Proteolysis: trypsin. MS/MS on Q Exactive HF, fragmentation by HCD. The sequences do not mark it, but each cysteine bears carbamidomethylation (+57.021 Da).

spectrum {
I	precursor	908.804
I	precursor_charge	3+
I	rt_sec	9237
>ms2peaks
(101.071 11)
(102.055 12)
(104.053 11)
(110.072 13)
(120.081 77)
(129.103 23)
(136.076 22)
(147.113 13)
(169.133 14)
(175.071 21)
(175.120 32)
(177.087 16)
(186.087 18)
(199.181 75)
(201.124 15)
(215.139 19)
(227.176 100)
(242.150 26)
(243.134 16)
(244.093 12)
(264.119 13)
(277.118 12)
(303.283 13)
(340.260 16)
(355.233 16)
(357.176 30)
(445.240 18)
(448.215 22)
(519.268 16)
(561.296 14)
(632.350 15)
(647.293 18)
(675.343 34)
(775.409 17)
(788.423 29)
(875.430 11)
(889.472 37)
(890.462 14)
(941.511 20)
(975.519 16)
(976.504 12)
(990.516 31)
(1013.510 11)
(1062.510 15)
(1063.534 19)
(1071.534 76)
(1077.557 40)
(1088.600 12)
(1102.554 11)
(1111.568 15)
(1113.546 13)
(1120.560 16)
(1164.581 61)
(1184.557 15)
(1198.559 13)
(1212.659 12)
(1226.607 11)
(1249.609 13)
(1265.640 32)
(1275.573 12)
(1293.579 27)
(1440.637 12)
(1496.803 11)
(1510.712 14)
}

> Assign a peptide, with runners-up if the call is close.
{"LLLQDPGNHLINMTSSTTLNLSADR": "99%"}

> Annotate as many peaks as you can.
227.176 b2 | 1071.534 y20^2 | 199.181 a2 | 1164.581 y11 | 1077.557 y10 | 889.472 y8 | 675.343 y6 | 175.120 y1 | 1265.640 y12 | 990.516 y9 | 357.176 internal-LQD | 788.423 y7 | 242.150 internal-LQ | 448.215 y4 | 175.071 internal-SS | 215.139 internal-TL | 445.240 y8^2 | 519.268 internal-PGNHL | 340.260 b3 | 355.233 internal-LLQ | 201.124 internal-LS | 632.350 internal-PGNHLI | 1184.557 y22-NH3^2 | 1062.510 y20-H2O^2 | 1510.712 y14 | 561.296 y5 | 1249.609 y23^2 | 110.072 imm(H) | 244.093 internal-QD | 101.071 imm(Q) | 104.053 imm(M)

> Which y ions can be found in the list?
y1, y4, y5, y6, y7, y8, y9, y10, y11, y12, y14, y20 and y23.